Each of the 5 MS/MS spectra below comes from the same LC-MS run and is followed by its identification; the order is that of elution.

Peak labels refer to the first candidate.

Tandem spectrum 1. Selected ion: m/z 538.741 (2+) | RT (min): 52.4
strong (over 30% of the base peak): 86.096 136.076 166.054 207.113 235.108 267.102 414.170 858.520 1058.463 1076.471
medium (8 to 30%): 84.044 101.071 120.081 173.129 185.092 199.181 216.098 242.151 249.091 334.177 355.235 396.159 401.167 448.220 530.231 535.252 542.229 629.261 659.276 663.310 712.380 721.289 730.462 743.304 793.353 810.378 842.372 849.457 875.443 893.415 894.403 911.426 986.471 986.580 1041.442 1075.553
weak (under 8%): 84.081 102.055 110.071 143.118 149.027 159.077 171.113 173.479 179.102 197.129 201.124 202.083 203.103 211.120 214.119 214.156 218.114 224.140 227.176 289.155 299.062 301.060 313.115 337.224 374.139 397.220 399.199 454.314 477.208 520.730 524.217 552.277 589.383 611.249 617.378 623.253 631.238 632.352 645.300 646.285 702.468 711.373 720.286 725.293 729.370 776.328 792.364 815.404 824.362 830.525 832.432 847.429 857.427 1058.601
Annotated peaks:
166.054,y1 +M[+15.9949]
267.102,y2 +T
414.170,y3 +F
542.229,y4 +Q
629.261,y5 +S
743.304,y6 +N
842.372,y7 +V
235.108,b2 +YA
334.177,b3 +V
448.220,b4 +N
535.252,b5 +S
663.310,b6 +Q
810.378,b7 +F
911.426,b8 +T
102.055,y1-CH4SO
203.103,y2-CH4SO
249.091,y2-H2O
396.159,y3-H2O
524.217,y4-H2O
611.249,y5-H2O
725.293,y6-H2O
824.362,y7-H2O
645.300,b6-H2O
646.285,b6-NH3
792.364,b7-H2O
793.353,b7-NH3
893.415,b8-H2O
894.403,b8-NH3
207.113,a2
530.231,prec-NH3++
1076.471,prec
143.118,int(AV-CO)
171.113,int(AV)
202.083,int(NS)
214.119,int(VN)
216.098,int(SQ)
477.208,int(NSQF)
84.044,imm(Q-NH3)
101.071,imm(Q)
120.081,imm(F)
136.076,imm(Y)
Putative peptide: YAVNSQFTM[+15.9949] 99%
PTMs: oxidation on M9
Formula: C47H69N11O16S
Calculated mass: 1075.4644 Da
Backbone bonds with an ion: 7 of 8
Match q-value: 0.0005
Probably co-isolated: LLARYIQQA, charge 2, m/z 538.32; its peaks: y2 218.114, b2 227.176, b4 454.314, b5 617.378, b6 730.462, y7 849.457, b7 858.520, b8 986.580

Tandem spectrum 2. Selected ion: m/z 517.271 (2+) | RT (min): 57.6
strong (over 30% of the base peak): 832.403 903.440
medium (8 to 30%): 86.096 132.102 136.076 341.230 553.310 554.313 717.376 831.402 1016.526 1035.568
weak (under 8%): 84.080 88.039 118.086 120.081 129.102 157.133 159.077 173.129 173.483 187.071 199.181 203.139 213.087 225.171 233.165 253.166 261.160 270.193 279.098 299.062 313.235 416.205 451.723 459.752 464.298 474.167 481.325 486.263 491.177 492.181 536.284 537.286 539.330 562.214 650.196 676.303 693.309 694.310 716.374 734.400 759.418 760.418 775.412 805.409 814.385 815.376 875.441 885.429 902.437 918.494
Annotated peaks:
132.102,y1 +L
203.139,y2 +A
693.309,y6
270.193,b2 +RL
341.230,b3 +A
553.310,b5 +PD
716.374,b6 +Y
831.402,b7 +D
416.205,b7++
902.437,b8 +A
451.723,b8++
253.166,b2-NH3
536.284,b5-NH3
313.235,a3
491.177,int(PDYD)
562.214,int(PDYDA)
86.096,imm(L/I)
88.039,imm(D)
136.076,imm(Y)
Putative peptide: RLAPDYDAL 99%
PTMs: none
Formula: C46H72N12O15
Calculated mass: 1032.5240 Da
Backbone bonds with an ion: 6 of 8
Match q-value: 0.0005

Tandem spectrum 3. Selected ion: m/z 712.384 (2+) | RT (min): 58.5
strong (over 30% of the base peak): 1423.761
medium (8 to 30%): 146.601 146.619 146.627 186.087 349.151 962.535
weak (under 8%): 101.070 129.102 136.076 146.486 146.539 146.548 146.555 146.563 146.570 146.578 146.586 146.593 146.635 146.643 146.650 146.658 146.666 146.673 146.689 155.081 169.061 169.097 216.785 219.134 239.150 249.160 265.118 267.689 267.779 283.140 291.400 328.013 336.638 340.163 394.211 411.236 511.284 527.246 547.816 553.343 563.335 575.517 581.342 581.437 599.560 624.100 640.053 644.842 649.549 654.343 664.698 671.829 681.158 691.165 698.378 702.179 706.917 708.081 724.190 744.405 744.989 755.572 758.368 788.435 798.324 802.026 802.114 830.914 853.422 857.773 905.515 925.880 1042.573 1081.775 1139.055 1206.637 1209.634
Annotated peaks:
219.134,y2 +TV
905.515,y8
962.535,y9 +G
186.087,b2 +GQ
349.151,b3 +Y
1042.573,b10
169.061,b2-NH3
644.842,b12-H2O++
1423.761,prec
101.070,imm(Q)
136.076,imm(Y)
Putative peptide: GQYIGPGQKIYTV 90%
PTMs: none
Formula: C66H102N16O19
Calculated mass: 1422.7507 Da
Backbone bonds with an ion: 6 of 12
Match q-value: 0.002

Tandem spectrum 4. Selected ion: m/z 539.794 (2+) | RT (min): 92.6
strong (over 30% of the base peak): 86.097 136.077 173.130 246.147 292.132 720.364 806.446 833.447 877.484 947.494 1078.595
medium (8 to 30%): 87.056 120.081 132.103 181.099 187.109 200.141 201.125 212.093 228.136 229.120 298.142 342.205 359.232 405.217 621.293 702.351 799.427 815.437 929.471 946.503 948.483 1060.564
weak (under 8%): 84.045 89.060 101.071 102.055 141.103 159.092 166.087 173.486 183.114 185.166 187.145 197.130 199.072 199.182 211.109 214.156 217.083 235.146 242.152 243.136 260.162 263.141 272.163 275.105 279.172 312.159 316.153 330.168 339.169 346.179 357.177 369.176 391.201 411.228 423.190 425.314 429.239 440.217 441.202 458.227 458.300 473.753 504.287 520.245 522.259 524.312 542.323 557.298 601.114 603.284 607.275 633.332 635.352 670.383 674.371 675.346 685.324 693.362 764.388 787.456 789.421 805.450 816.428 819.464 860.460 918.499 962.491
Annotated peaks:
132.103,y1 +L
246.147,y2 +N
359.232,y3 +I
458.300,y4 +V
674.371,y6 +DT
787.456,y7 +I
292.132,b2 +YQ
405.217,b3 +I
520.245,b4 +D
621.293,b5 +T
720.364,b6 +V
833.447,b7 +I
947.494,b8 +N
228.136,y2-H2O
229.120,y2-NH3
342.205,y3-NH3
542.323,y5-NH3
275.105,b2-NH3
603.284,b5-H2O
702.351,b6-H2O
815.437,b7-H2O
816.428,b7-NH3
805.450,a7
173.130,int(TV-CO)
183.114,int(TV-H2O)
199.072,int(DT-H2O)
201.125,int(TV)
214.156,int(QI-CO)
217.083,int(DT)
242.152,int(QI)
298.142,int(DTV-H2O)
312.159,int(IDT-H2O)
316.153,int(DTV)
330.168,int(IDT)
357.177,int(QID)
429.239,int(IDTV)
458.227,int(QIDT)
84.045,imm(Q-NH3)
86.097,imm(L/I)
87.056,imm(N)
101.071,imm(Q)
136.077,imm(Y)
Putative peptide: YQIDTVINL 99%
PTMs: none
Formula: C49H79N11O16
Calculated mass: 1077.5706 Da
Backbone bonds with an ion: 7 of 8
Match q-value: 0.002

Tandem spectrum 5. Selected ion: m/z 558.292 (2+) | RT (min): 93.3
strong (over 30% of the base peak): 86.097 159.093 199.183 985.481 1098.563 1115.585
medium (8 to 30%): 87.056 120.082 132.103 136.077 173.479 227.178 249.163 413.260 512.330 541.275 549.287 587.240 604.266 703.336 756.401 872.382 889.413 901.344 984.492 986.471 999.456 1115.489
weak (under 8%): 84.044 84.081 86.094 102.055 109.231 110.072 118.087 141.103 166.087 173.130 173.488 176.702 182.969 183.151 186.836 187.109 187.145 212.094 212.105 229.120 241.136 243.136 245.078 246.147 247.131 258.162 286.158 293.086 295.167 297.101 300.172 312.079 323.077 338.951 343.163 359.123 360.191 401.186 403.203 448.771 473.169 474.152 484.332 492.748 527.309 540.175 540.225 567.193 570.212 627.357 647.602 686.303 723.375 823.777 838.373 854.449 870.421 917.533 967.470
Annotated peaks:
132.103,y1 +L
246.147,y2 +N
360.191,y3 +N
604.266,y5 +DE
703.336,y6 +V
889.413,y7 +W
227.178,b2 +IL
413.260,b3 +W
512.330,b4 +V
627.357,b5 +D
756.401,b6 +E
984.492,b8 +NN
229.120,y2-NH3
343.163,y3-NH3
587.240,y5-NH3
686.303,y6-NH3
872.382,y7-NH3
985.481,y8-NH3
967.470,b8-NH3
199.183,a2
484.332,a4
549.287,prec-H2O++
1115.585,prec
245.078,int(DE)
258.162,int(WV-CO)
286.158,int(WV)
300.172,int(LW)
359.123,int(DEN)
401.186,int(WVD)
473.169,int(DENN)
84.044,imm(E-H2O)
86.097,imm(L/I)
87.056,imm(N)
102.055,imm(E)
159.093,imm(W)
Putative peptide: ILWVDENNL 99%
PTMs: none
Formula: C51H78N12O16
Calculated mass: 1114.5659 Da
Backbone bonds with an ion: 7 of 8
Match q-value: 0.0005

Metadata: Derived from Homo sapiens. The sample: run type: fraction series; strain: SK-N-MC expressing HLA-A*02:01; material: cells; health: Ewing sarcoma; treatment: untreated; extract: HLA class I peptides (bb7.2 immunoprecipitation); fraction: 9. The experiment did not involve protease digestion of the sample. Note that the instrument was Orbitrap Fusion.